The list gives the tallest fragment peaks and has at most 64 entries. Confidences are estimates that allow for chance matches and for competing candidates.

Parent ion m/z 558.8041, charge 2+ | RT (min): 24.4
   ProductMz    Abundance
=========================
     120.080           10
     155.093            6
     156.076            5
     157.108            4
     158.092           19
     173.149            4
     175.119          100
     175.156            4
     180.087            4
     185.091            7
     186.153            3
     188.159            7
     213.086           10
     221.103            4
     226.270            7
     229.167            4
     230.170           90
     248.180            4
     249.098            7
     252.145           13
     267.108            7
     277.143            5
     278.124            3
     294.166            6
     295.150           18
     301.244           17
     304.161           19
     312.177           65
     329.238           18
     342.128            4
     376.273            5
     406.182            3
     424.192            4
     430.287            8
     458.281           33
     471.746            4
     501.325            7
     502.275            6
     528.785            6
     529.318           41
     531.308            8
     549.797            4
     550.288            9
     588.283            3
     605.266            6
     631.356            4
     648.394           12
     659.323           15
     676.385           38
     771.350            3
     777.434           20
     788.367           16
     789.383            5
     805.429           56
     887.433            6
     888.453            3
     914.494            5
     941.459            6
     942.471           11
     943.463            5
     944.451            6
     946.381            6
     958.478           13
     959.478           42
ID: (tmt)-VEAFEHR - almost certain
Modifications: a TMT 6/10/11-plex tag on the N-terminus
Calculated monoisotopic mass: 1115.5926 Da
Precursor error: +0.9 ppm
Intensity explained: 70%
Backbone bonds with an ion: 6 of 6
Source protein: Exosome RNA helicase MTR4 (MTREX, P42285)
Protein positions: 797-803
Observed mass: 1115.594 Da
Peak assignments: y1 at 175.119 | tag ion at 230.170 | y2 at 312.177 | b5 at 805.429 | b3 at 529.318 | b4 at 676.385 | b2 at 458.281 | a5 at 777.434 | y1-NH3 at 158.092 | y2-NH3 at 295.150 | b1 at 329.238 | a1 at 301.244 | y6 at 788.367 | y5 at 659.323 | a4 at 648.394 | imm. F at 120.080 | precursor-NH3²⁺ at 550.288 | a2 at 430.287 | a3 at 501.325 | internal-EH-H2O at 249.098 | internal-EH at 267.108 | y2-H2O at 294.166 | y1-H2O at 157.108 | b6²⁺ at 471.746 | y3-NH3 at 424.192 | precursor-H2O²⁺ at 549.797 | y4 at 588.283

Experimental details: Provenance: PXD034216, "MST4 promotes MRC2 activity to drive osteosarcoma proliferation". Species: Homo sapiens. Sample conditions: strain: SaOS-2; material: osteosarcoma cells; tmt mix: MST4 overexpression and empty vector control, three replicates each. Digestion of the proteins employed trypsin. For these measurements the instrument was Orbitrap Fusion and fragmentation was done by HCD.